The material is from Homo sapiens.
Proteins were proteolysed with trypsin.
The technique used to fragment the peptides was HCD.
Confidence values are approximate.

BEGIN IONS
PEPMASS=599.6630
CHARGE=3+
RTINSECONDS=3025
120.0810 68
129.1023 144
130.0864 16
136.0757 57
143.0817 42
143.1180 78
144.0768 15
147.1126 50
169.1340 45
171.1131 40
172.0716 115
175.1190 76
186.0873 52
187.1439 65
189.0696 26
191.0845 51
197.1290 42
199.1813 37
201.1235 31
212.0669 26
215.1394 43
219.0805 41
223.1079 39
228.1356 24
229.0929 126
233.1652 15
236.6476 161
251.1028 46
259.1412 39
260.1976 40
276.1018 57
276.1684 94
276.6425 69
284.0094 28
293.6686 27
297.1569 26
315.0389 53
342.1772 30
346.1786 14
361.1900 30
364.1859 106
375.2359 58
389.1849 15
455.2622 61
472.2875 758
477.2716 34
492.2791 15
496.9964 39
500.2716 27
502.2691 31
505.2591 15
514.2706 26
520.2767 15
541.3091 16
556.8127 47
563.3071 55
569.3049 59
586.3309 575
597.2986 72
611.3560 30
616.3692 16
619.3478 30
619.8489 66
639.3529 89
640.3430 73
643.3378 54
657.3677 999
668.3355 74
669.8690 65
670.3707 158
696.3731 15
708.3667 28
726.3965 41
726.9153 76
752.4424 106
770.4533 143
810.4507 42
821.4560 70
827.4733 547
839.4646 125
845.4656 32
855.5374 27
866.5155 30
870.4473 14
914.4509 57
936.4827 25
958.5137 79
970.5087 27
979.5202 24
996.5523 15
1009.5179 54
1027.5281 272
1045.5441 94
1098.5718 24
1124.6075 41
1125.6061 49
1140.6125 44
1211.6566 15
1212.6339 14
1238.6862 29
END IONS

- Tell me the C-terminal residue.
  It is arginine (R).

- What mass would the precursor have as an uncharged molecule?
  With 1.00728 as the proton mass, (m/z − 1.00728) × 3 = 1795.967 Da.

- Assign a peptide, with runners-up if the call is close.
  FKSYLLSMGIANPVTR
Conf.: very likely

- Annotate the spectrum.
  175.1190: y1, 375.2359: y3, 472.2875: y4, 236.6476: y4++, 586.3309: y5, 293.6686: y5++, 657.3677: y6, 770.4533: y7, 827.4733: y8, 958.5137: y9, 1045.5441: y10, 276.1684: b2, 639.3529: b5, 752.4424: b6, 839.4646: b7, 970.5087: b8, 1027.5281: b9, 514.2706: b9++, 1140.6125: b10, 1211.6566: b11, 455.2622: y4-NH3, 228.1356: y4-NH3++, 569.3049: y5-NH3, 640.3430: y6-NH3, 810.4507: y8-NH3, 259.1412: b2-NH3, 346.1786: b3-NH3, 821.4560: b7-H2O, 1009.5179: b9-H2O, 505.2591: b9-H2O++, 611.3560: a5, 143.1180: int GI-CO, 169.1340: int PV-CO, 171.1131: int GI, 186.0873: int AN, 189.0696: int MG, 191.0845: int SM-CO, 197.1290: int PV, 201.1235: int LS, 219.0805: int SM, 223.1079: int SY-CO, 251.1028: int SY, 276.1018: int SMG, 364.1859: int SYL, 389.1849: int LSMG, 477.2716: int SYLL, 492.2791: int KSYL, 120.0810: imm(F), 136.0757: imm(Y)

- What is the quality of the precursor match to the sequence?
  Using the theoretical m/z of 599.6624, one obtains an error of +0.9 ppm.

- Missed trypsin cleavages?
  Missed cleavage count: 1; located after K2.

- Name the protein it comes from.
  Vacuolar protein-sorting-associated protein 36 (VPS36, Q86VN1), residues 217 to 232.